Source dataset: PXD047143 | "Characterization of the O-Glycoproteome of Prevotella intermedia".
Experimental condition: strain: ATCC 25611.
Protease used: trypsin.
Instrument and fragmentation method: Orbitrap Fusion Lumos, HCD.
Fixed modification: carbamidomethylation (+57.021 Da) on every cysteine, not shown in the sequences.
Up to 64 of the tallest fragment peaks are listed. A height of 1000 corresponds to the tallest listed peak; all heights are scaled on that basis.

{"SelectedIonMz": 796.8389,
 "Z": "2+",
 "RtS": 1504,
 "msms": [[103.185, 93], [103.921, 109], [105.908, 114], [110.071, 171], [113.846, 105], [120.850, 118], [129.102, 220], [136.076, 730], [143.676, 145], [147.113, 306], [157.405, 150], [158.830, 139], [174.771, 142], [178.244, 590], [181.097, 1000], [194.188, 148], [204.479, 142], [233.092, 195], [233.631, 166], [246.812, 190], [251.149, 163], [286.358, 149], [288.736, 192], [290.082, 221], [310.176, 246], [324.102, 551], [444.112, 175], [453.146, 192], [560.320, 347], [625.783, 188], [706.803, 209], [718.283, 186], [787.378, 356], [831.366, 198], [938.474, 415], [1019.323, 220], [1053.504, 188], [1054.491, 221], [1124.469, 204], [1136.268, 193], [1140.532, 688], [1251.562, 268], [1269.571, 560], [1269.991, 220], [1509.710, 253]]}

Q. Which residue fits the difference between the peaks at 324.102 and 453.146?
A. The step is 129.044; glutamate (E) has residue mass 129.043 and matches it.

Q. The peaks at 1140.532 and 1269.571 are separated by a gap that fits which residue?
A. A difference of 129.039 is observed; it matches glutamate (E), residue mass 129.043.

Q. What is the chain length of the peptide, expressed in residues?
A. The peptide has 13 residues.

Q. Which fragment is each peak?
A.
* 147.113 = y1
* 310.176 = y2
* 560.320 = y4
* 938.474 = y8
* 1053.504 = y9
* 1140.532 = y10
* 1269.571 = y11
* 324.102 = b2
* 453.146 = b3
* 129.102 = y1-H2O
* 1251.562 = y11-H2O
* 251.149 = int. HI
* 290.082 = int. CE
* 110.071 = H immonium
* 136.076 = Y immonium

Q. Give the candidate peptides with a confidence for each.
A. YCESDGGTYHIYK
ID confidence: 99%

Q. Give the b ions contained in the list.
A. b2 and b3.

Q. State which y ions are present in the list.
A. y1, y2, y4, y8, y9, y10 and y11.

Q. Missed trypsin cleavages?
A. No missed cleavages.